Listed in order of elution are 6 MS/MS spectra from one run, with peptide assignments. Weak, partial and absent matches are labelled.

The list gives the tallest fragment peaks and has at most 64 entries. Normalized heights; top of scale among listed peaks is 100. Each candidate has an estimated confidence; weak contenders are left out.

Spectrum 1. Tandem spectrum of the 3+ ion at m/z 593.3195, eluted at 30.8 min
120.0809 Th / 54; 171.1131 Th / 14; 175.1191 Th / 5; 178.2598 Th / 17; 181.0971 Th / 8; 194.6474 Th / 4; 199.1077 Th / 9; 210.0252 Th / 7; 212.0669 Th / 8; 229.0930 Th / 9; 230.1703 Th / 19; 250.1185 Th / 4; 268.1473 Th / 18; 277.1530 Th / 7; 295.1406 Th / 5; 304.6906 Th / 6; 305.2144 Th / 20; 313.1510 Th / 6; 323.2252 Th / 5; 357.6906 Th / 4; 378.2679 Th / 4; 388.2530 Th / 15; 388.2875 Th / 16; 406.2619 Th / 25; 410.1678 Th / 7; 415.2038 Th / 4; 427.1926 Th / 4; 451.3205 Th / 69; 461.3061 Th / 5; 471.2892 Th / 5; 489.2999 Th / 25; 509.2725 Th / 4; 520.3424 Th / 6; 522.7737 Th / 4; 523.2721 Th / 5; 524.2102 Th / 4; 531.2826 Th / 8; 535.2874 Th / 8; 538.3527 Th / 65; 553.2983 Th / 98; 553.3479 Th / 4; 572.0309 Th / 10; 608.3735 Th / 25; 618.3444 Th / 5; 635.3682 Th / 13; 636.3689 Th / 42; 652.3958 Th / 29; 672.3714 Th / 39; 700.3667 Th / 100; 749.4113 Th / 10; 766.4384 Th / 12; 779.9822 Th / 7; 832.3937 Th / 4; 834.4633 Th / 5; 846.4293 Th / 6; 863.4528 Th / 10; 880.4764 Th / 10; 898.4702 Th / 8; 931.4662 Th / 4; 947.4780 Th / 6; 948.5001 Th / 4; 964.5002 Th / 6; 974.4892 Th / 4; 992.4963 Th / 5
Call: (+304.21)-TM(+15.99)FPTNNNSK(+304.21), probability 99%
Theoretical neutral mass: 1776.9326 Da
Residues whose order the peaks leave open: P4-T5
Peak assignments: imm F at 120.08, PT-28 internal at 171.11, PT-18 internal at 181.10, PT internal at 199.11, NN internal at 229.09, PTN-18 internal at 295.14, tag ion at 305.21, PTN internal at 313.15, a1 at 378.27, b1 at 406.26, PTNN internal at 427.19, y1 at 451.32, b2-64 at 489.30, y2-18 at 520.34, y7-17^2+ at 531.28, b2-18 at 535.29, y2 at 538.35, b2 at 553.30, y3-17 at 635.37, b3-64 at 636.37, y3 at 652.40, a3 at 672.37, b3 at 700.37, y4-17 at 749.41, y4 at 766.44, b5-64 at 834.46, y5-17 at 863.45, y5 at 880.48, b5 at 898.47, y6-17 at 964.50

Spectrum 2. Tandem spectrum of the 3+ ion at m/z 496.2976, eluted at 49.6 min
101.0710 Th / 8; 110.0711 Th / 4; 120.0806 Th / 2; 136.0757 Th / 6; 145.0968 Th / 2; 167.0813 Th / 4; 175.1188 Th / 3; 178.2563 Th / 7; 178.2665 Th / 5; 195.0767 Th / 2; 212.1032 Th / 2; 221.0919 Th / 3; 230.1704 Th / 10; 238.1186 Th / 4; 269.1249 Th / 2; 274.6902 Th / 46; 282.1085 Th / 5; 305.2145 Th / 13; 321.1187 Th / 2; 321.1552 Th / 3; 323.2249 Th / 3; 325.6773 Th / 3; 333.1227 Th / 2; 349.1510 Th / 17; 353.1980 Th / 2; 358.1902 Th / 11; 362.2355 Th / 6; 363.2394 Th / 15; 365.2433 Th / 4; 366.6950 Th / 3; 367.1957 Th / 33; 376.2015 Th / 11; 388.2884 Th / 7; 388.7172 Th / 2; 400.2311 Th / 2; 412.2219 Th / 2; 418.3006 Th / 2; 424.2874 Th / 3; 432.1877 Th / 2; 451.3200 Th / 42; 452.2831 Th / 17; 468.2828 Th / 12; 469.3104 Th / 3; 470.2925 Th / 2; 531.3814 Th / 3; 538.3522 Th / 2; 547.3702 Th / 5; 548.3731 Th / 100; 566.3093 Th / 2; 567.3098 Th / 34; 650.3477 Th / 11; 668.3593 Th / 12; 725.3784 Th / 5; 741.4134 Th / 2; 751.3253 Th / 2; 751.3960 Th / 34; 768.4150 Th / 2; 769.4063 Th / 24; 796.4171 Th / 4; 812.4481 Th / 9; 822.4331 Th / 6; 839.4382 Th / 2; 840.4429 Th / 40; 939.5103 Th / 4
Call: (+304.21)-FN(+0.98)TTAVPK(+304.21), probability 99%
Theoretical neutral mass: 1485.8688 Da
Species: Mus musculus
Residues whose order the peaks leave open: none
Peak assignments: imm F at 120.08, y2^2+ at 274.69, tag ion at 305.21, a1 at 424.29, y1 at 451.32, b1 at 452.28, y2 at 548.37, b2 at 567.31, b3-18 at 650.35, b3 at 668.36, a4 at 741.41, b4-18 at 751.40, b4 at 769.41, a5 at 812.45, b5-18 at 822.43, b5 at 840.44, b6 at 939.51

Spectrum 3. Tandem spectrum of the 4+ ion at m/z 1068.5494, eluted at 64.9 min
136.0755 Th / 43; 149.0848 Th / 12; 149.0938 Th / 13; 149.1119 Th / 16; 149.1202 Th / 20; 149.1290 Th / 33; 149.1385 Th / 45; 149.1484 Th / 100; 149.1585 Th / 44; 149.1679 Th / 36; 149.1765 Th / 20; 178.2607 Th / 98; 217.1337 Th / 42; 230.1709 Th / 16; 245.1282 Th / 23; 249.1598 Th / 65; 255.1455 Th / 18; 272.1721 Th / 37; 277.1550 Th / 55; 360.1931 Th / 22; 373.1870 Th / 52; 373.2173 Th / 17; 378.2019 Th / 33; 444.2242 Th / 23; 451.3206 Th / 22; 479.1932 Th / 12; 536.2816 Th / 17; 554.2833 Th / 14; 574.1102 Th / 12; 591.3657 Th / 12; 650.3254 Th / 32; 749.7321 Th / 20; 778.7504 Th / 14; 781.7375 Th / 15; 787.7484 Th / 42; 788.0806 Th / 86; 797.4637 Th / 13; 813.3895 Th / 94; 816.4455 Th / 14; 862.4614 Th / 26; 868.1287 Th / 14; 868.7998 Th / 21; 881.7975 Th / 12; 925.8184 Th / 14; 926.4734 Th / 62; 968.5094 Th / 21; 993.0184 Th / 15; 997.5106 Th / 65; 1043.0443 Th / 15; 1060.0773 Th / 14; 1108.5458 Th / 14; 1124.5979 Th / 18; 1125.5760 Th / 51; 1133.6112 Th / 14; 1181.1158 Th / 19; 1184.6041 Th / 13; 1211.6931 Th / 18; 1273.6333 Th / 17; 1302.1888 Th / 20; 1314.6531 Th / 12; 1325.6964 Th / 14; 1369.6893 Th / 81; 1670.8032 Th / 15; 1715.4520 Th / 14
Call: IYTLSSNK(+304.21)PQRPGFSHENIQGGGEPFQALYNYTPR, probability 90%
Theoretical neutral mass: 4270.1520 Da
Species: Mus musculus
Residues whose order the peaks leave open: I1-Y2, L4-K8, P9-E17, I19-Q20, G21-E24, P25-F26, P34-R35
Peak assignments: imm Y at 136.08, PF-28 internal at 217.13, PF internal at 245.13, a2 at 249.16, y2-17 at 255.15, y2 at 272.17, b2 at 277.16, b3-18 at 360.19, PFQ internal at 373.19, y3 at 373.22, b3 at 378.20, PFQA internal at 444.22, y4 at 536.28, y9-18^2+ at 554.28, y5 at 650.33, b17^3+ at 749.73, b18^3+ at 787.75, b18^3+ iso1 at 788.08, y6 at 813.39, b20^3+ at 868.13, y7 at 926.47, y8 at 997.51, y9-17 at 1108.55, y9 at 1125.58, b18^2+ at 1181.12, b8 at 1211.69, y11 at 1369.69

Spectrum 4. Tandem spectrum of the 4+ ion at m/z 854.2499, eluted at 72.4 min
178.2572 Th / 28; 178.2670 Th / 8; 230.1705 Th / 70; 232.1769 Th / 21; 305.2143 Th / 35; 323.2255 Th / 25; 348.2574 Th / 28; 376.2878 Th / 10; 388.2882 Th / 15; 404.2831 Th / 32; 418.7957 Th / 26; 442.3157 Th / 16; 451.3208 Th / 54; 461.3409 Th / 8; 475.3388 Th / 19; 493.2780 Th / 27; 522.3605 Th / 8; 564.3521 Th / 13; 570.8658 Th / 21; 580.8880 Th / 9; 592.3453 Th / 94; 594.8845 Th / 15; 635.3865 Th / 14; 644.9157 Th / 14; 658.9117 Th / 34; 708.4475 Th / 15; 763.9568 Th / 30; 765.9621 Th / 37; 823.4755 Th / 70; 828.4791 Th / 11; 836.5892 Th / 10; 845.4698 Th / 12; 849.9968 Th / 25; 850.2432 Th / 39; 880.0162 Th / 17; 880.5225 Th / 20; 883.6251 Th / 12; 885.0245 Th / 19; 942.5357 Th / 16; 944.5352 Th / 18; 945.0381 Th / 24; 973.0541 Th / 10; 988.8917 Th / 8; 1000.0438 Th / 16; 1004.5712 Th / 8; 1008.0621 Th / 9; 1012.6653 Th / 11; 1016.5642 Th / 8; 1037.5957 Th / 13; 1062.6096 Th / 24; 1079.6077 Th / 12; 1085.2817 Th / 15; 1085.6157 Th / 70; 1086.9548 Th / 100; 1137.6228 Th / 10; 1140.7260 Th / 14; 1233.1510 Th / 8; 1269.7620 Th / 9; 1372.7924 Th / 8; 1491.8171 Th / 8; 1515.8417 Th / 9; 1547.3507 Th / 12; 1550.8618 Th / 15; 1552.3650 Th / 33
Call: (+304.21)-VK(+304.21)LE(-18.01)QQVDDLEGSLEQEK(+304.21)K(+304.21), probability 90%
Theoretical neutral mass: 3412.9560 Da
Residues whose order the peaks leave open: E4-Q5
Peak assignments: tag ion at 305.21, a1 at 376.29, b1 at 404.28, b2^2+ at 418.80, y2^2+ at 442.32, y1 at 451.32, b3^2+ at 475.34, y4^2+ at 570.87, b5^2+ at 594.88, y5^2+ at 635.39, b6^2+ at 658.91, b7^2+ at 708.45, y8^2+ at 763.96, b8^2+ at 765.96, b9^2+ at 823.48, y9^2+ at 828.48, b2 at 836.59, parent-17^4+ at 850.00, parent-17^4+ iso1 at 850.24, b10^2+ at 880.02, b10^2+ iso1 at 880.52, y2 at 883.63, y10^2+ at 885.02, y11^2+ at 942.54, b11^2+ at 944.54, b11^2+ iso1 at 945.04, b12^2+ at 973.05, y12^2+ at 1000.04, y3 at 1012.67, b13^2+ at 1016.56, b15^2+ at 1137.62, y4 at 1140.73, y16^2+ at 1233.15, y5 at 1269.76

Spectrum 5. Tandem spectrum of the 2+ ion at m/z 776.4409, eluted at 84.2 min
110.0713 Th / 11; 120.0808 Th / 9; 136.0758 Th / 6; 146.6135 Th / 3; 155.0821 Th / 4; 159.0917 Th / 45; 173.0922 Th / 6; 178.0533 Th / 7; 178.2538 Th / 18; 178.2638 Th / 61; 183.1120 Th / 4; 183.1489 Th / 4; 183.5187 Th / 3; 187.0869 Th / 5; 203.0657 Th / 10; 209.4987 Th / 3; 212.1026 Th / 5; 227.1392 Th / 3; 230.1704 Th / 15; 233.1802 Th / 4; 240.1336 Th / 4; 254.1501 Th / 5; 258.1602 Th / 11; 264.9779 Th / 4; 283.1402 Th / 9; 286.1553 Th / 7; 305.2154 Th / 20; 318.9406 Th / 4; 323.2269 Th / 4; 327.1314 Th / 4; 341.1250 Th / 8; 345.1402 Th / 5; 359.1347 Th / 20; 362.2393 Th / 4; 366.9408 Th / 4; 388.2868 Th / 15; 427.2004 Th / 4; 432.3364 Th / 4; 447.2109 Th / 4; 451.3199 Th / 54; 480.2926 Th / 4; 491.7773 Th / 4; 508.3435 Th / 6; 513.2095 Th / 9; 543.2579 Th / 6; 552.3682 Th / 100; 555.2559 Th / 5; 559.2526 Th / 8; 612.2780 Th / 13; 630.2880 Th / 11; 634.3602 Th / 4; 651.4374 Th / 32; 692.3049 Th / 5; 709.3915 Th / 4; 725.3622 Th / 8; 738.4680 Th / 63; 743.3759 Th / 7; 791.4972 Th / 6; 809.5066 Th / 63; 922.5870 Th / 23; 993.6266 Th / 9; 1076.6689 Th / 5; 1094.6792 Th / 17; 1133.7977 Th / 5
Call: GDWVTALASVTK(+304.21), probability 99%
Theoretical neutral mass: 1550.8629 Da
Species: Mus musculus
Residues whose order the peaks leave open: G1-W3
Peak assignments: TA-18 internal at 155.08, imm W at 159.09, TA internal at 173.09, WV-28 internal at 258.16, WV internal at 286.16, tag ion at 305.22, b3-18 at 341.13, b3 at 359.13, y1 at 451.32, y2 at 552.37, b5 at 559.25, b6-18 at 612.28, b6 at 630.29, y3 at 651.44, b7-18 at 725.36, y4 at 738.47, b7 at 743.38, y5-18 at 791.50, y5 at 809.51, y6 at 922.59, y7 at 993.63, y8-18 at 1076.67, y8 at 1094.68

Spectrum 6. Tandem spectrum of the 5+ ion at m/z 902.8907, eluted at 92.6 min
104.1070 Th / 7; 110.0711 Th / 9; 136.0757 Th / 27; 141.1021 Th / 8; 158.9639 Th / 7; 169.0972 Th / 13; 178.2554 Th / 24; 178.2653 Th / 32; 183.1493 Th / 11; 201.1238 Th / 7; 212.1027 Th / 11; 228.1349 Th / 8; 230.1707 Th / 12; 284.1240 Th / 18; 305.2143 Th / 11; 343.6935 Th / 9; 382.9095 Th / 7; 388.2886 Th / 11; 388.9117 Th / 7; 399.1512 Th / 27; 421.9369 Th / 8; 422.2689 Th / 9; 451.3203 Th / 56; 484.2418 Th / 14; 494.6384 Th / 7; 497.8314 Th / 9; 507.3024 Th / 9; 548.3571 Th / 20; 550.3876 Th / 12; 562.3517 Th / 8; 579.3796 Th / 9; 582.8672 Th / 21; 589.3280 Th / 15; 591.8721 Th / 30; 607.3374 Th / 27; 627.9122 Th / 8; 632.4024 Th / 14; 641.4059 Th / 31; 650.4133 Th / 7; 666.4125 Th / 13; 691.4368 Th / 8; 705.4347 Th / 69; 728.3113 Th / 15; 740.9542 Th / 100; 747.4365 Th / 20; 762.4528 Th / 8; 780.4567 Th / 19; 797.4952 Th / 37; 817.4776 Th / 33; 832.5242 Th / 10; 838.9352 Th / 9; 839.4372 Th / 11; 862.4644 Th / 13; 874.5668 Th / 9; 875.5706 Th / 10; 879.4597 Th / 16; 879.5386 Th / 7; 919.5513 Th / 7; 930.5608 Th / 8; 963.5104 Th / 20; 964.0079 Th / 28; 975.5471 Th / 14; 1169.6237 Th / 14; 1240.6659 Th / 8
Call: (+304.21)-GASSPLITVFTDDK(+304.21)GAYSVGPLHSDLEYTVNSQK(+304.21) isolated at M+1, probability 60%; or something else, probability 40%
Peak assignments: imm H at 110.07, imm Y at 136.08, tag ion at 305.21, y1 at 451.32, y2-17 at 562.35, y2 at 579.38, b4-18 at 589.33, b4 at 607.34, y3 at 666.41, y4-18 at 762.45, y4 at 780.46, b6 at 817.48, b7 at 930.56

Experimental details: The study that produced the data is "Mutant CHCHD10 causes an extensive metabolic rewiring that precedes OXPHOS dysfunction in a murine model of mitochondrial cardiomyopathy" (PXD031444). organism=Mus musculus. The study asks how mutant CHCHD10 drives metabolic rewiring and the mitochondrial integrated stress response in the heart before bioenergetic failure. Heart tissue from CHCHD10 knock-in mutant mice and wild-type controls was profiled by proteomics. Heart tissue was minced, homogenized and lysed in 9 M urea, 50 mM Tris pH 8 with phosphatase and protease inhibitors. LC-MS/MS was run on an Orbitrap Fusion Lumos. Conditions of this sample: material: heart. Protease used: trypsin. The fragmentation method was HCD, and the measurements were made on Orbitrap Fusion Lumos.